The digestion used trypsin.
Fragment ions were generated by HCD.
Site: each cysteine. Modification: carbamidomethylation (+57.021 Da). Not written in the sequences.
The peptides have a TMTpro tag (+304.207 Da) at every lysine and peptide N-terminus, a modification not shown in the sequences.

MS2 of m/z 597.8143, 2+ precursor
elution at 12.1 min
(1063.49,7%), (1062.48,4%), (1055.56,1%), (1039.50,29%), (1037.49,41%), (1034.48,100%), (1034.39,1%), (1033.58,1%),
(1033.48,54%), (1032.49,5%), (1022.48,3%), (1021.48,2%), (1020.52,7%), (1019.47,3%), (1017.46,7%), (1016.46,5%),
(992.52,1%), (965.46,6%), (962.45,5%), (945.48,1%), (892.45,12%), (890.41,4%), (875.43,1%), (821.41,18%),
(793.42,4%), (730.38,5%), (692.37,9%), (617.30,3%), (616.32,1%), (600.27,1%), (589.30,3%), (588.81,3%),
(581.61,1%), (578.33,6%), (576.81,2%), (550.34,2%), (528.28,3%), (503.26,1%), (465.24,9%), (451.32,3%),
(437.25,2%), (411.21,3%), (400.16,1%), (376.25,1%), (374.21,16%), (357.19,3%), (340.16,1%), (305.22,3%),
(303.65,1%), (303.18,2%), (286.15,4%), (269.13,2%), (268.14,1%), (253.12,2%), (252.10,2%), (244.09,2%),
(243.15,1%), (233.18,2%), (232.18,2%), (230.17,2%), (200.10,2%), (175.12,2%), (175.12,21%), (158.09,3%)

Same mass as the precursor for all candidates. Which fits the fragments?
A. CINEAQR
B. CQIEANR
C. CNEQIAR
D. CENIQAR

CINEAQR, option A. Match counts for b and y ions: 12 for A, 4 for B, 4 for C and 6 for D.

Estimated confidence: 99%
Marked peaks:
- y1-NH3, 158.09
- y1, 175.12
- y2-NH3, 286.15
- y2, 303.18
- intact tag, 305.22
- y3-NH3, 357.19
- y3, 374.21
- a1, 437.25
- b1, 465.24
- y4, 503.26
- a2, 550.34
- b2, 578.33
- p-H2O 2+, 588.81
- p-NH3 2+, 589.30
- y5-NH3, 600.27
- y5, 617.30
- b3, 692.37
- y6, 730.38
- a4, 793.42
- b4, 821.41
- b5-NH3, 875.43
- b5, 892.45
- a6, 992.52
- b6, 1020.52